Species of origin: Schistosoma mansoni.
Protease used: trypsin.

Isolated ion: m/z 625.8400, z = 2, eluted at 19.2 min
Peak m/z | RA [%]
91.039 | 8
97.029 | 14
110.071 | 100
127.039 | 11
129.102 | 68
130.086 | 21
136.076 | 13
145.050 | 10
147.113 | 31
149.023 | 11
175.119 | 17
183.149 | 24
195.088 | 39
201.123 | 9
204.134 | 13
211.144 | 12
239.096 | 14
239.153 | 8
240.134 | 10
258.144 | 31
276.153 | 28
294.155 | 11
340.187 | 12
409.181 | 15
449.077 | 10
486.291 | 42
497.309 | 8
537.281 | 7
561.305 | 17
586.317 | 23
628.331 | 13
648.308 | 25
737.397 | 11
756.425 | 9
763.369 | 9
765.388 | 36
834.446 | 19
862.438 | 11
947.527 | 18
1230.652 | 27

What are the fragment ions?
[(110.07, "immonium H"), (129.10, "y1-H2O"), (486.29, "y4"), (195.09, "b2"), (765.39, "b7"), (147.11, "y1"), (258.14, "y2-H2O"), (276.15, "y2"), (648.31, "b6-H2O"), (183.15, "int PI-CO"), (130.09, "y1-NH3"), (834.45, "a8"), (409.18, "b4"), (211.14, "int PI"), (340.19, "int PIE"), (294.16, "b3"), (862.44, "b8"), (737.40, "a7"), (537.28, "b5")]

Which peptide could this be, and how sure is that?
HGVDKEVPIEK [high]

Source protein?
Microtubule-associated protein RP/EB family member 1 (G4VQH7), residues 90 to 100.